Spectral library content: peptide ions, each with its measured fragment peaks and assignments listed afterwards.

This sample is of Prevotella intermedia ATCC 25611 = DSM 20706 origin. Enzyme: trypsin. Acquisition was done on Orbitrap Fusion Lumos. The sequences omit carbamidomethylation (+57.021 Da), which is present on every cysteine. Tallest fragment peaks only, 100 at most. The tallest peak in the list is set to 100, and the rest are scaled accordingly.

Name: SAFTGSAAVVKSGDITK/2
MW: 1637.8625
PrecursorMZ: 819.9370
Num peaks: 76
101.705 5
109.342 6
109.804 5
120.077 6
120.080 100 immonium F
123.859 6
129.102 19 y1-H2O
130.086 12 y1-NH3
131.081 14 a2
135.046 6
139.833 6
144.430 7
147.113 26 y1
159.076 35 b2
168.791 7
173.445 7
178.246 61
191.784 7
212.150 8
220.066 8
221.128 11 int(FT-CO)
230.113 10 int(SAA)
230.150 10 y2-H2O
231.113 10 int(FT-H2O)
243.135 10
248.160 39 y2
249.124 31 int(FT)
261.124 14
299.136 17
305.949 9
306.144 53 b3
325.186 11
353.181 11
361.244 23 y3
375.166 11
386.170 8
389.184 9 b4-H2O
401.182 9
407.192 20 b4
424.251 8 y8 2+
446.204 18 b5-H2O
464.211 15 b5
469.237 8
501.270 12 b11-H2O 2+
600.331 10
603.321 10
604.274 21 b7-H2O
604.346 15
616.845 15 y13 2+
620.325 57 y6
658.364 11 y14-H2O 2+
667.370 30 y14 2+
675.312 11 b8-H2O
686.279 12
693.317 18 b8
698.277 22
716.289 33
740.904 35 y15 2+
748.419 58 y7
774.383 12 b9-H2O
776.319 12
792.386 12 b9
797.359 9
810.930 22 parent-H2O 2+
829.488 9
847.487 83 y8
946.557 67 y9
985.449 11
986.448 12
1017.592 66 y10
1088.626 47 y11
1175.662 40 y12
1232.682 76 y13
1278.630 13 b14
1333.728 51 y14
1480.773 11
Confidence in the match: very high, 99%

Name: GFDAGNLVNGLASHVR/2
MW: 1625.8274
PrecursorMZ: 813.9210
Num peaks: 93
102.622 1
104.030 1
109.088 1
109.622 1
110.071 2 immonium H
113.218 2
114.383 1
115.163 1
120.080 10 immonium F
129.102 3
136.075 7
172.072 2 int(GN)
175.119 14 y1
177.102 21 a2
177.470 2
178.244 12
184.497 2
187.071 3 int(DA)
197.863 2
200.139 4
205.097 17 b2
212.634 2
229.369 2
235.144 4
243.109 4 int(AGN)
244.092 3 int(DAG)
244.405 2
248.139 4
257.092 3
263.103 3 int(FD)
274.188 7 y2
285.156 6 int(GNL)
289.118 4
301.113 3
303.380 2
320.124 34 b3
328.197 3
346.139 5
356.192 8 int(AGNL)
358.136 5 int(DAGN)
363.167 3 a4
388.186 5
391.161 5 b4
394.219 2 y3-NH3
411.246 10 y3
420.189 3
428.158 3
454.696 2
456.153 2
459.226 3
471.219 6
498.278 19 y4
499.194 7
517.204 9
527.188 3
545.199 20 b6-NH3
562.227 6 b6
569.316 18 y5
598.293 3
618.841 3 y12 2+
630.290 6
645.851 3 y13-NH3 2+
652.609 3
654.362 4 y13 2+
654.863 4 y13 2+ isotope
658.283 14 b7-NH3
675.307 9 b7
679.351 3
682.400 8 y6
711.870 3 y14 2+
712.378 3 y14 2+ isotope
722.395 3 y7-NH3
729.363 6
739.421 37 y7
757.351 6 b8-NH3
805.408 4 parent-NH3 2+
836.436 11 y8-NH3
853.464 100 y8
935.505 9 y9-NH3
952.531 88 y9
962.518 8
963.507 9
1048.593 3 y10-NH3
1065.615 31 y10
1162.646 3
1163.629 4
1179.657 13 y11
1219.663 4 y12-NH3
1236.679 26 y12
1243.698 2
1307.714 6 y13
1423.742 7
1628.143 2
Confidence in the match: very high, 99%

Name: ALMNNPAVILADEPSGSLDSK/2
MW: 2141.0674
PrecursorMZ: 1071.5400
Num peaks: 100
157.133 9 a2
169.096 8 int(PA)
185.128 15 b2
221.092 4
229.092 8 int(NN)
234.144 13 y2
237.123 14
240.170 3
246.090 12 int(MN)
268.165 15 int(PAV)
271.147 4
283.140 5 int(NPA)
300.130 4
316.168 6 b3
339.202 3
343.106 7
349.171 9 y3
353.254 4
359.174 5 int(LMN)
360.133 15 int(MNN)
368.192 5
380.156 5
381.249 10 int(PAVI)
382.208 6 int(NPAV)
385.190 3
396.187 5
397.183 6 int(NNPA)
413.214 3
429.197 3 int(LADE)
429.227 4
430.211 5 b4
431.171 3
452.286 6
462.255 9 y4
473.217 3 int(LMNN)
479.225 4
482.206 7
494.333 6 int(PAVIL)
495.292 4
496.251 6
499.233 15
510.202 11
527.228 28 b5-NH3
539.245 3
544.254 19 b5
549.288 8 y5
557.256 25 int(PSGSLD)
565.370 5 int(PAVILA)
592.308 3
596.285 4
598.302 4
606.309 15 y6
607.253 4
624.281 17 b6-NH3
627.289 4
641.305 4 b6
644.289 3
650.295 5
662.298 3
663.347 3
667.323 7
678.291 6
680.393 4
686.300 3
693.341 7 y7
695.318 20 b7-NH3
712.344 6 b7
723.349 4
757.335 3
766.391 4
772.383 12 y8-H2O
776.431 3
777.359 4
790.393 100 y8
794.386 17 b8-NH3
809.439 6
811.413 11 b8
870.420 3
872.362 5
901.426 19 y9-H2O
907.469 6 b9-NH3
919.436 32 y9
924.497 6 b9
985.445 5
1016.450 3 y10-H2O
1034.463 37 y10
1087.487 5 y11-H2O
1098.530 6
1105.500 61 y11
1200.572 6 y12-H2O
1218.584 73 y12
1313.657 6 y13-H2O
1331.668 70 y13
1365.689 3
1430.736 20 y14
1501.772 8 y15
1580.809 3 y16-H2O
1581.818 4 y16-H2O isotope
1598.824 47 y16
1712.863 5 y17
Confidence in the match: very high, 99%

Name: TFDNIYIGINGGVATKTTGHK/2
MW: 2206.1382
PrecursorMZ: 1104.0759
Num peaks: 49
113.417 7
119.360 8
129.102 11 y1-H2O
136.075 9 immonium Y
139.239 10
147.113 11 y1
178.249 20
200.139 10
221.128 14 a2
230.077 10 int(DN)
245.344 9
249.123 23 b2
293.113 26
328.197 13
329.182 26 int(GVAT)
346.208 23
364.151 13 b3
374.174 26
385.207 13
400.117 11
445.210 27
457.240 20
460.181 12 b4-H2O
475.251 40
478.194 29 b4
506.812 12
512.700 10
516.247 41
563.284 22 a5
573.267 15 b5-H2O
574.249 19 b5-NH3
588.334 31
591.277 28 b5
629.331 13
657.622 11
659.372 17
689.392 12
754.333 17 b6
758.375 17
843.481 23
957.475 12
987.565 18
1056.575 17 y11
1170.622 34 y12
1283.696 26 y13
1340.727 100 y14
1453.809 18 y15
1454.811 19 y15 isotope
1616.866 35 y16
Confidence in the match: very high, 99%